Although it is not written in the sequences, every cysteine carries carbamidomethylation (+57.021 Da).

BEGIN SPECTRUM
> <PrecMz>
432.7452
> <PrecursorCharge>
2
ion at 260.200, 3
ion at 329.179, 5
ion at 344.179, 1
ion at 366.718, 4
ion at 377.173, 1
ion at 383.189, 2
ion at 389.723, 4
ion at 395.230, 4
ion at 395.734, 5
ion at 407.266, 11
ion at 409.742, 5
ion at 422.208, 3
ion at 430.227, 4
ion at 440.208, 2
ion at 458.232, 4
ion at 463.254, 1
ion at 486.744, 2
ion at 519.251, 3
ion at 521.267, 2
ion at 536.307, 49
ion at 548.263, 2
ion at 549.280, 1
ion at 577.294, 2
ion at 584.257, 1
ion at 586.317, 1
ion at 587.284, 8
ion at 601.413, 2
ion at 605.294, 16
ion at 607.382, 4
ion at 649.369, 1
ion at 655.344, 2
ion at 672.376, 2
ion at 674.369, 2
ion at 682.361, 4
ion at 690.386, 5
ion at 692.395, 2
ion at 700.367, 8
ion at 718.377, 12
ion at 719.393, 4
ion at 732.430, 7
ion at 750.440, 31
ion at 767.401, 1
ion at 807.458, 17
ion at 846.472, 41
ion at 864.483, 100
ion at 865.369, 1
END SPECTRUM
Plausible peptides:
1. GGK[+86.0368]EFLK, 90%
Modifications: hydroxyisobutyrylation on K3
Formula: C40H65N9O12
Theoretical neutral mass: 863.4753 Da
Cleavages seen: 6 of 6
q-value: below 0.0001
Species: Mus musculus
Observed mass: 863.476 Da
Residues whose order the peaks leave open: none
Assignments:
| m/z | ion |
|---|---|
| 260.20 | y2 |
| 329.18 | b3 |
| 344.18 | internal K[+86.0368]E |
| 366.72 | y5-H2O²⁺ |
| 395.23 | y6-H2O²⁺ |
| 407.27 | y3 |
| 430.23 | a4 |
| 440.21 | b4-H2O |
| 458.23 | b4 |
| 536.31 | y4 |
| 577.29 | a5 |
| 587.28 | b5-H2O |
| 605.29 | b5 |
| 690.39 | a6 |
| 700.37 | b6-H2O |
| 718.38 | b6 |
| 732.43 | y5-H2O |
| 750.44 | y5 |
| 807.46 | y6 |
| 864.48 | prec |

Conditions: Species of origin: Mus musculus. Sample conditions: material: kidney. Proteins were digested with trypsin. Run on timsTOF Pro. Note that fragments of known charge are reported as if singly charged.